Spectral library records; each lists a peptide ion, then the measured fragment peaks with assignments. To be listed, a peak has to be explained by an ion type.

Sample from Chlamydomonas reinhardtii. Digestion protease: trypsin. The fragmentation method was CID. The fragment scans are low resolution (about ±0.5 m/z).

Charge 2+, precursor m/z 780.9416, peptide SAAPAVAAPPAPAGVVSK
479.2 | 4 b(6)-H2O; 497.3 | 9 b(6); 550.3 | 8 b(7)-H2O
568.3 | 12 b(7); 569.4 | 3 b(7) isotope; 621.4 | 18 b(8)-H2O
622.4 | 4 b(8)-H2O isotope; 639.3 | 44 b(8); 640.3 | 9 b(8) isotope
657.4 | 4 y(7); 666.6 | 26 y(15)²⁺; 736.5 | 3 b(9)
771.7 | 13 prec-H2O²⁺; 904.4 | 4 b(11); 922.6 | 100 y(10)
923.6 | 36 y(10) isotope; 993.6 | 20 y(11); 994.6 | 10 y(11) isotope
1064.6 | 23 y(12); 1065.6 | 9 y(12) isotope; 1163.7 | 2 y(13)
1228.6 | 3 b(15)
Confidence: 0.99

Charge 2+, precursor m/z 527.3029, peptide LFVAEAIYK
233.2 | 24 a(2); 261.2 | 31 b(2); 310.3 | 3 y(2)
360.3 | 10 b(3); 361.2 | 2 b(3) isotope; 423.3 | 2 y(3)
431.3 | 3 b(4); 494.3 | 4 y(4); 623.4 | 9 y(5)
624.4 | 3 y(5) isotope; 631.4 | 2 b(6); 694.4 | 41 y(6)
695.3 | 13 y(6) isotope; 744.4 | 3 b(7); 793.5 | 100 y(7)
794.4 | 38 y(7) isotope; 940.5 | 5 y(8)
Confidence: 0.99